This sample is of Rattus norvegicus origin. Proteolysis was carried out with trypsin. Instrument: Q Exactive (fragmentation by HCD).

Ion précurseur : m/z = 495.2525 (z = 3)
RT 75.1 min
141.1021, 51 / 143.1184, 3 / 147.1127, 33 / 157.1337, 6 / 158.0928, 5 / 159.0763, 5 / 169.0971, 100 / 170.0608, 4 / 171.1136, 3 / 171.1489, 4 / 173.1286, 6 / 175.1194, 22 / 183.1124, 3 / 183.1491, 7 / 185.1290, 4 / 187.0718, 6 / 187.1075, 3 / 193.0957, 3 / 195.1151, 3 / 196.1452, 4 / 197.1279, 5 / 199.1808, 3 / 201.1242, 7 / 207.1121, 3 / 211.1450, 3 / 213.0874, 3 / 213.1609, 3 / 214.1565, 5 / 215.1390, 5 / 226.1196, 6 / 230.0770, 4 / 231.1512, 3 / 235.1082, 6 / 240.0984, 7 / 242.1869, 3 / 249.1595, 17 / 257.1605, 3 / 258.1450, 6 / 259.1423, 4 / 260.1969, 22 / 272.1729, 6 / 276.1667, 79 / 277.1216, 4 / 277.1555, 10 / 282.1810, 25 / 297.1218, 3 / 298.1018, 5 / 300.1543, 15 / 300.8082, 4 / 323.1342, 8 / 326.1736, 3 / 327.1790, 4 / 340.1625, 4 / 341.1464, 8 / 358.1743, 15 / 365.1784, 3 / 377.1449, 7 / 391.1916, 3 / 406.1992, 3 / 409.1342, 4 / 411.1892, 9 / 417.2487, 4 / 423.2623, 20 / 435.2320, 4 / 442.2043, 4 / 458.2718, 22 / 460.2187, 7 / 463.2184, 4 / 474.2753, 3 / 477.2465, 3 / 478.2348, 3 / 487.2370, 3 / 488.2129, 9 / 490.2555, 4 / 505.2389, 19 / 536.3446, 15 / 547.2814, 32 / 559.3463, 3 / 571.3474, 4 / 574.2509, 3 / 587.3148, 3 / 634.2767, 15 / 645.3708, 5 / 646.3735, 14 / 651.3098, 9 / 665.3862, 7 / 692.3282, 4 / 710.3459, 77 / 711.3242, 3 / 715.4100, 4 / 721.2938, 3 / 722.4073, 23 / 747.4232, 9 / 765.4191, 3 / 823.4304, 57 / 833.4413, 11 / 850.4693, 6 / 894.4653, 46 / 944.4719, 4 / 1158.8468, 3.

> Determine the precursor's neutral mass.
Evaluating 3 × (m/z − 1.00728) gives 1482.736 Da.

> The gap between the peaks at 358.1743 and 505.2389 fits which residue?
The residue matching the gap of 147.0646 is phenylalanine (F), residue mass 147.0684.

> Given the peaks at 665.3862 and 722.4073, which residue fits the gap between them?
It works out to 57.0211, which fits glycine (G) (residue mass 57.0215).

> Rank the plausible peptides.
1) KNDFEQGELYLK | almost certain, 99%

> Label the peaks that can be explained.
y1 (147.1127), b2-NH3 (226.1196), y2-H2O (242.1869), y2 (260.1969), internal-GEL (300.1543), b3-H2O (340.1625), b3-NH3 (341.1464), b3 (358.1743), internal-NDF (377.1449), internal-ELY (406.1992), y3 (423.2623), internal-GELY (463.2184), a4 (477.2465), b4-H2O (487.2370), b4-NH3 (488.2129), y8++ (490.2555), b4 (505.2389), y4 (536.3446), b5 (634.2767), y5 (665.3862), y6 (722.4073), y7-NH3 (833.4413), y7 (850.4693)

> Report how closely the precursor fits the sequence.
Error +0.1 ppm vs. calculated m/z 495.2524.

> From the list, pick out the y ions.
y1, y2, y3, y4, y5, y6, y7 and y8.

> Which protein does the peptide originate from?
Serine beta-lactamase-like protein LACTB, mitochondrial (Lactb, D3ZFJ6), residues 287 to 298.